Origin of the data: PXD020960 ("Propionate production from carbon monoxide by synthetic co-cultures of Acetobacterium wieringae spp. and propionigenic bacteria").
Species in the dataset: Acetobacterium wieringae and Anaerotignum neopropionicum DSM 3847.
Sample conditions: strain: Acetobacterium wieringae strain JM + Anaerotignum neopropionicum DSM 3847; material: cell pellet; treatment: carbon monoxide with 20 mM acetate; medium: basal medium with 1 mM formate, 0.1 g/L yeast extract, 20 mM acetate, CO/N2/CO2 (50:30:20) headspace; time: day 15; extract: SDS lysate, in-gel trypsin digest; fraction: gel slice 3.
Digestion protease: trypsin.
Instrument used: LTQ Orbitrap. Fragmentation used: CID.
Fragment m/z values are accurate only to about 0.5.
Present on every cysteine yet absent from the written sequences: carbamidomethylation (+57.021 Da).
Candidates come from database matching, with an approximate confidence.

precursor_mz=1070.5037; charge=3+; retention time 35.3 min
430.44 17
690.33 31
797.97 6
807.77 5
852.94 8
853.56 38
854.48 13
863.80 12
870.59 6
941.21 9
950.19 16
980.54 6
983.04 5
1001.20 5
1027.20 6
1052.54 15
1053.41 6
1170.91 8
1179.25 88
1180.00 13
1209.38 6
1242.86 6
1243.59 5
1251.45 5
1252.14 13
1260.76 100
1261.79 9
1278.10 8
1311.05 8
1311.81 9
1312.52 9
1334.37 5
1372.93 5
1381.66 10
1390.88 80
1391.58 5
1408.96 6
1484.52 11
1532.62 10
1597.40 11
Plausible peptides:
- NVGTIGHETADTDPGFITSSENIYPYPGEK [probable]
Chemical formula: C141H209N35O51
Precursor error: +1.7 ppm
Matched intensity: 73%
Bonds covered: 8 of 29
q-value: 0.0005
Taxon: Anaerotignum neopropionicum
Neutral mass: 3208.489 Da
Residues whose order the peaks leave open: N1-A10, D11-D13, P14-I17, T18-S20, E21-I23, P25-Y26, P27-E29
Identified fragments:
ion	m/z
b24^2	1260.76
b23^2	1179.25
b26^2	1390.88
y7	853.56
y6	690.33
y4	430.44
y17^2	950.19
y7 isotope	854.48
b17^2	863.80
y13	1484.52
b26-18^2	1381.66
b29^2	1532.62
b13	1311.81
b23-17^2	1170.91
b16-18^2	797.97
b10	980.54
b20^2	1001.20
b14-17	1391.58